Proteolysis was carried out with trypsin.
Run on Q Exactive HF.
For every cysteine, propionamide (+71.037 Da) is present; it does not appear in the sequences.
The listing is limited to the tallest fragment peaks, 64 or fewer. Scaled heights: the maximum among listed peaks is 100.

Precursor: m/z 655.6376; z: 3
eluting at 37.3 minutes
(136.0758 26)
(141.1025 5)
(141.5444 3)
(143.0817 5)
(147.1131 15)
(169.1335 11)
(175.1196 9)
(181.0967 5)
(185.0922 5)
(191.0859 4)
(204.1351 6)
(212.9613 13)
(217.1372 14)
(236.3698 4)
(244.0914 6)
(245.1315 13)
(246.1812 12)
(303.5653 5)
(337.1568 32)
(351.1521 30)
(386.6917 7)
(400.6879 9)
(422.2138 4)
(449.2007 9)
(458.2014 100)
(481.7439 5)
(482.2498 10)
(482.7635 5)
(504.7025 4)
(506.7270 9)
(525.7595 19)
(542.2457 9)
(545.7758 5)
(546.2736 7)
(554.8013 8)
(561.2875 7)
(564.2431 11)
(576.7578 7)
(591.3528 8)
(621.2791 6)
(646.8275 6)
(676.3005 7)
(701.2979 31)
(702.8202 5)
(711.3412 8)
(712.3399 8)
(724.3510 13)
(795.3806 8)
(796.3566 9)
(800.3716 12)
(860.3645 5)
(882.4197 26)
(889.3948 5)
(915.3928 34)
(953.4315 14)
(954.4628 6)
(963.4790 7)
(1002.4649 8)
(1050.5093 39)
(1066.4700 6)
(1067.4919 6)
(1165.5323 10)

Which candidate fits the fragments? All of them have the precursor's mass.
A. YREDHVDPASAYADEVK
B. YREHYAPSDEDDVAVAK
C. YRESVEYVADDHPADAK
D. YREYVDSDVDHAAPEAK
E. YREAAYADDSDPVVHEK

The answer is A.

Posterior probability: 0.99
Matched peaks: 147.1131 (y1); 246.1812 (y2); 561.2875 (y5); 724.3510 (y6); 795.3806 (y7); 882.4197 (y8); 1050.5093 (y10); 525.7595 (y10^2); 1165.5323 (y11); 564.2431 (b4); 701.2979 (b5); 351.1521 (b5^2); 800.3716 (b6); 400.6879 (b6^2); 915.3928 (b7); 458.2014 (b7^2); 506.7270 (b8^2); 542.2457 (b9^2); 621.2791 (b11^2); 702.8202 (b12^2); 860.3645 (b15^2); 449.2007 (b7-18^2); 1066.4700 (b9-17); 576.7578 (b10-18^2); 136.0758 (immonium Y)